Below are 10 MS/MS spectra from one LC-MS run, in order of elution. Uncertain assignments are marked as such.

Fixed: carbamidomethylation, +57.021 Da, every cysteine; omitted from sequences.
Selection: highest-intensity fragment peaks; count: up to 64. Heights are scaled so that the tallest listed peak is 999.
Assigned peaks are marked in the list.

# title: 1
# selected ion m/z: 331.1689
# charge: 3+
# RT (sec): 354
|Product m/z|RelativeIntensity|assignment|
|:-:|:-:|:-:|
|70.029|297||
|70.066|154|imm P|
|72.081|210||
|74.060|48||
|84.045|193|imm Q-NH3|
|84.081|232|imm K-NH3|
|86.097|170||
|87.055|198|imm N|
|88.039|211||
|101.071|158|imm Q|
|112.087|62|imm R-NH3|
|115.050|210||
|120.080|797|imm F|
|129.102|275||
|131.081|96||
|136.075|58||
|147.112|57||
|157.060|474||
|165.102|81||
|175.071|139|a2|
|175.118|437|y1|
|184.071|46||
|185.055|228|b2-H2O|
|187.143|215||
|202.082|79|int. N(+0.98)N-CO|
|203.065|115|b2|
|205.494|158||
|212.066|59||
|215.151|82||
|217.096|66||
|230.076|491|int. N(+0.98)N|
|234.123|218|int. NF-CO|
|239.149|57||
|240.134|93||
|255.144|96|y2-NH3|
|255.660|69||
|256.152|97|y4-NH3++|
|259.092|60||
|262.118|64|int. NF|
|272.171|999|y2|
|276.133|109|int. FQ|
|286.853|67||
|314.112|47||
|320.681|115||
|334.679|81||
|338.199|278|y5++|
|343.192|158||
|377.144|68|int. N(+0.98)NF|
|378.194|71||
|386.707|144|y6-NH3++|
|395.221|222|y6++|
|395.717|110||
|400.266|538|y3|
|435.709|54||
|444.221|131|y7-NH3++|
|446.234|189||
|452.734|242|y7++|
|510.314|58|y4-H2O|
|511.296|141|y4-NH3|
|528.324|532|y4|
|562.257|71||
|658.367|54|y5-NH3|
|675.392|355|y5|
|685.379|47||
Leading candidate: SN(+0.98)NFQKPR [possible] / SNN(+0.98)FQKPR [possible]
Localization is not certain.

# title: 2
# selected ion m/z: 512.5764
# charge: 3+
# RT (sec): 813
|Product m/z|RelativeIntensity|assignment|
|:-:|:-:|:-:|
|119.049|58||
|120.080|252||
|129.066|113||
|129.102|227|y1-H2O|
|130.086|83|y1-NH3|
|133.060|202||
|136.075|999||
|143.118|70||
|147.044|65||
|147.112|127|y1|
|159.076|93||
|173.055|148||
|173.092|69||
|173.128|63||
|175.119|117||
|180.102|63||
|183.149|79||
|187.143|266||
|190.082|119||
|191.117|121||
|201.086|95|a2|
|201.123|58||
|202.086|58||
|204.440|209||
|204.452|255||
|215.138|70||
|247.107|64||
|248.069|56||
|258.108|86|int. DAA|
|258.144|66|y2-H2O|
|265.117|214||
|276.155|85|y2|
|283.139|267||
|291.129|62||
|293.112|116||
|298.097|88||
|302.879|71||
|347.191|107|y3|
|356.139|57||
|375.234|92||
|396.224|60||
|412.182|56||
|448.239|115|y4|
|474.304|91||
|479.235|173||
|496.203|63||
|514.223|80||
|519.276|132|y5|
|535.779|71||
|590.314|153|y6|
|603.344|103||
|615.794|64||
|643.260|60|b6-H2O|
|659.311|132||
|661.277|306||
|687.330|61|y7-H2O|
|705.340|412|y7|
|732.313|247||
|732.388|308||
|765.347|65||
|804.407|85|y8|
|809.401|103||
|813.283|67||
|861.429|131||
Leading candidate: (+42.01)-GETTTEAVDAATAEK [likely]

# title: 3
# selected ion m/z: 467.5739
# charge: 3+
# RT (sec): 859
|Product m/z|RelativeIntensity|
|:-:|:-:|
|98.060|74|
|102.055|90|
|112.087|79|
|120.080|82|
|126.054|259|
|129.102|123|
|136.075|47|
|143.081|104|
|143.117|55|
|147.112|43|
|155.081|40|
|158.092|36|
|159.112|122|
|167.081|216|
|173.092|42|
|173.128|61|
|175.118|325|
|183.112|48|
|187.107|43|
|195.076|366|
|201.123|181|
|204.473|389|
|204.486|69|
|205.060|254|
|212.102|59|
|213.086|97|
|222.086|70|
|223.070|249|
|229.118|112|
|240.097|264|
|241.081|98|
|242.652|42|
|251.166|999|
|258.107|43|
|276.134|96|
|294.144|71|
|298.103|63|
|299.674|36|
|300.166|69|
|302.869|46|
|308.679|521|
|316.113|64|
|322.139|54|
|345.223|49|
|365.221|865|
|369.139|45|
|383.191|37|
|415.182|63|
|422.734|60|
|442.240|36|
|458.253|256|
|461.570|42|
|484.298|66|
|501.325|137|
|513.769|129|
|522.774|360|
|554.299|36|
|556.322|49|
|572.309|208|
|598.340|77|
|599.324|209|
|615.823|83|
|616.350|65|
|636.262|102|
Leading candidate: unidentified

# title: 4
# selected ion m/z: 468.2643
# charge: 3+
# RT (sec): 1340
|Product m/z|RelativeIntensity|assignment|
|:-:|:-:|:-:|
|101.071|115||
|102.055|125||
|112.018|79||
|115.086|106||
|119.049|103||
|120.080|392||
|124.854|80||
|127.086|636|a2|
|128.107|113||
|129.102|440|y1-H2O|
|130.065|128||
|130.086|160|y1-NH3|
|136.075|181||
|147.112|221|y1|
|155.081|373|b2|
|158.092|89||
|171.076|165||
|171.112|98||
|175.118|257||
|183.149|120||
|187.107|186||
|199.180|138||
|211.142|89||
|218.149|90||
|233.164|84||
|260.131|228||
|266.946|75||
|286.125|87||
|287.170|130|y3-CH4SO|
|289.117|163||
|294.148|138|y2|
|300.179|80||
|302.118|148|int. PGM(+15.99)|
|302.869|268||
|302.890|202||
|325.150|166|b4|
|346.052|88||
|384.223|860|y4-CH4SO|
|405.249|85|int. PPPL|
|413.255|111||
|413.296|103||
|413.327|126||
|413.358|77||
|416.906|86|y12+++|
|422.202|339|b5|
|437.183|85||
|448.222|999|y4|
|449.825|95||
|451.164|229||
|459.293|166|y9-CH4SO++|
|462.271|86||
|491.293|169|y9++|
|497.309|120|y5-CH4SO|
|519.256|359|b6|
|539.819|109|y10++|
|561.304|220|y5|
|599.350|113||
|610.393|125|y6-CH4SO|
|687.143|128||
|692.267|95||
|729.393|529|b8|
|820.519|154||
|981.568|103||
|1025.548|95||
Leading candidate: GPP(+15.99)GPPPLILPGM(+15.99)K [possible] / GPP(+15.99)GPPPLILP(+15.99)GMK [unlikely]
Localization is not certain.

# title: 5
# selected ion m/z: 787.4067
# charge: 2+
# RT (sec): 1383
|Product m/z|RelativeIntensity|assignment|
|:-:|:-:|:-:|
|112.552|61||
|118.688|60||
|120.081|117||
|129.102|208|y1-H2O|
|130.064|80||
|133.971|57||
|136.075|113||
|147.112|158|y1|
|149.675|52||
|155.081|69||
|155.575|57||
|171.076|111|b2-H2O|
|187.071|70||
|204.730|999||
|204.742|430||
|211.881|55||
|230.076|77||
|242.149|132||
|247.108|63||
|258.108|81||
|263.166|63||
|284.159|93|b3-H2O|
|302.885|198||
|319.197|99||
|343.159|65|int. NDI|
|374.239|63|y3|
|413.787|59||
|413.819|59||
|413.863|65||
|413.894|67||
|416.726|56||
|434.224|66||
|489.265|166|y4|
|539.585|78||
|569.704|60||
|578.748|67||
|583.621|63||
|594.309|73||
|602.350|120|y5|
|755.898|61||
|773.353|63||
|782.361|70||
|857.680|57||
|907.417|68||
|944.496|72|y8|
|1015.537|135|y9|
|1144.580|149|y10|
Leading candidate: STLQEANDILN(+0.98)NLK [probable]
Calculated monoisotopic mass: 1572.7995 Da | Precursor mass error: -0.4 ppm | Order not shown by the fragments: S1-Q4, N7-I9, N12-L13

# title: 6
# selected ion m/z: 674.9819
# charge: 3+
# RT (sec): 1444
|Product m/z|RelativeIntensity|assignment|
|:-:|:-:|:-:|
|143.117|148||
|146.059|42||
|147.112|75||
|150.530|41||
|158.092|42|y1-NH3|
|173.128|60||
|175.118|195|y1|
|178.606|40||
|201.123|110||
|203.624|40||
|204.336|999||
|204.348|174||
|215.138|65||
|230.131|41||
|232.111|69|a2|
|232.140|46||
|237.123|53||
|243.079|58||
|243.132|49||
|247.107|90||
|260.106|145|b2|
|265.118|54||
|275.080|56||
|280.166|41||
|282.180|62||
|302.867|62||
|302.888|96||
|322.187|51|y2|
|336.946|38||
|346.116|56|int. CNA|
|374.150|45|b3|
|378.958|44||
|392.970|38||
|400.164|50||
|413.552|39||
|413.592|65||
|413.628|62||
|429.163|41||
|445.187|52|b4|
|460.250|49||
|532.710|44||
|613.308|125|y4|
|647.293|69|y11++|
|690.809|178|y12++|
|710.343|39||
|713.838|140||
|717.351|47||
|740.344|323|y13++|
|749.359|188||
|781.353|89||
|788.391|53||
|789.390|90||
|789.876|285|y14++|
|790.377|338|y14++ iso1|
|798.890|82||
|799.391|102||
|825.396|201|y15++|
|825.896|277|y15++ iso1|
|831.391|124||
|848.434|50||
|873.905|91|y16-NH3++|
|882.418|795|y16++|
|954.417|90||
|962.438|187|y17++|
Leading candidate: VCNAVVSGLSSGQEYQFR with a sodium ion in place of a proton (+21.982 Da); the site is not settled [probable]

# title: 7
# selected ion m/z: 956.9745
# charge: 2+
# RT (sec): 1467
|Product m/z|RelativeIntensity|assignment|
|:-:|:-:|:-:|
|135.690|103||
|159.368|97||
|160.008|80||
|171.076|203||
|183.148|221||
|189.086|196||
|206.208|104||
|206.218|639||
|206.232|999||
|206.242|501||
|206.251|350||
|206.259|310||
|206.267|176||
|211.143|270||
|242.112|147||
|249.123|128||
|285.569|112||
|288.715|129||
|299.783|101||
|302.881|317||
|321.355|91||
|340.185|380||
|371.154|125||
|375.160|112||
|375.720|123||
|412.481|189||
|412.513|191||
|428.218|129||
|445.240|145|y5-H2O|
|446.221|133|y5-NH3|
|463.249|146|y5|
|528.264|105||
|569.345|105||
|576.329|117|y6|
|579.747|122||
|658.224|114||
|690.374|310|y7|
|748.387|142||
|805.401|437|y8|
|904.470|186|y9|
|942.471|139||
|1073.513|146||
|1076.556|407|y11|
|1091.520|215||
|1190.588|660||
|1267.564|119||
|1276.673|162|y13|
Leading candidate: SDTGLYSITAVN(+0.98)NLGTASK [probable]
Calculated monoisotopic mass: 1911.9426 Da | Precursor mass error: -4.2 ppm | Order not shown by the fragments: S1-Y6, S7-I8, T9-A10, G15-K19

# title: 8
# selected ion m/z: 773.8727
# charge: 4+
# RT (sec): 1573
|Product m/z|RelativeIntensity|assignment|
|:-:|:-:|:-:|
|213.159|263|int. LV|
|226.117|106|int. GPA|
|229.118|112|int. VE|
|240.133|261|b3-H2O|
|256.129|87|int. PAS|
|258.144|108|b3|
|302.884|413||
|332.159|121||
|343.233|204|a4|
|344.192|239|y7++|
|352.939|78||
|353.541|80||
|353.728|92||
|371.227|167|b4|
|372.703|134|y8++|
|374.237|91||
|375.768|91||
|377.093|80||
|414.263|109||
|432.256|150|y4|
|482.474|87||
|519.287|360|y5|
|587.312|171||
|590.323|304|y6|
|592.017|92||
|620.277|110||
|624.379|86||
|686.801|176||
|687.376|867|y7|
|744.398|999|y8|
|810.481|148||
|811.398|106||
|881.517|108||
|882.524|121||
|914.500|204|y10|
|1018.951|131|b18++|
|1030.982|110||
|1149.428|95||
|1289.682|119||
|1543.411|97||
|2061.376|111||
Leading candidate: VTGLVEGNEYEFHVM(+15.99)AEN(+0.98)AAGIGPASGISR [unlikely] / VTGLVEGN(+0.98)EYEFHVM(+15.99)AENAAGIGPASGISR [unlikely] / VTGLVEGNEYEFHVM(+15.99)AENAAGIGPASGISR as its M+1 isotope [unlikely]
Either deamidation, or the instrument picked a heavier isotope.

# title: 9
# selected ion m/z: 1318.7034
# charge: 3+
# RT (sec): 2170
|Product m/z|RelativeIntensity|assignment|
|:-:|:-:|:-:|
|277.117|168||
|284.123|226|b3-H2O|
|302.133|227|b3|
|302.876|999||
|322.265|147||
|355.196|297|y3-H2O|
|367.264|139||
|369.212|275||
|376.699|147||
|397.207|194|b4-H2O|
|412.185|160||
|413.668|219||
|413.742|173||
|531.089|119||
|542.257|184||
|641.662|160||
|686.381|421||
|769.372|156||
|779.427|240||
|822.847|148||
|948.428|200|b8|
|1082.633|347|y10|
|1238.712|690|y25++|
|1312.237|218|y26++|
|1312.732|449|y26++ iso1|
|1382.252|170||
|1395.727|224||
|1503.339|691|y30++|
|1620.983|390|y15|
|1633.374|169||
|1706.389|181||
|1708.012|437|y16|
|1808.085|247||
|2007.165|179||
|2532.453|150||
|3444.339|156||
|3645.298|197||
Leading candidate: EATLQFEEPEGVFPGASSAAQVSPVTIKPLITLTAEPK as its M+1 isotope [possible]

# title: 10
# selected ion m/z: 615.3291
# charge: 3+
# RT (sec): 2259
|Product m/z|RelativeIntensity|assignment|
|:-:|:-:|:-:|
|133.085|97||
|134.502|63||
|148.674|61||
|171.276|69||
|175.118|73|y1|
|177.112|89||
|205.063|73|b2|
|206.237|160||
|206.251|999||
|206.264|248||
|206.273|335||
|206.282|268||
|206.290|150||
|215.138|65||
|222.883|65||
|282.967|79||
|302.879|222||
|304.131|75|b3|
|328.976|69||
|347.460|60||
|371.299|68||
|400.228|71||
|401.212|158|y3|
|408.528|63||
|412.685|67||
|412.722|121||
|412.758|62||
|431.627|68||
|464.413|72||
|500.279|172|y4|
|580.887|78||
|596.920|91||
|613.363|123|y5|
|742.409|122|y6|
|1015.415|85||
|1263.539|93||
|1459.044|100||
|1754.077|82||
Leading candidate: GM(+15.99)VFGIPDGVLELVPQ(+0.98)R [probable]
Calculated monoisotopic mass: 1842.9550 Da | Precursor mass error: +5.7 ppm | Order not shown by the fragments: G1-M2, F4-L11, P15-Q16

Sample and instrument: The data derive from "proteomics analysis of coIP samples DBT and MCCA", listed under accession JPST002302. Sample species: Mus musculus. Recorded for this sample: treatment: anti-MCCA antibody pull-down. Proteolytic enzyme: trypsin. Precursors were fragmented using HCD; instrument: Q Exactive.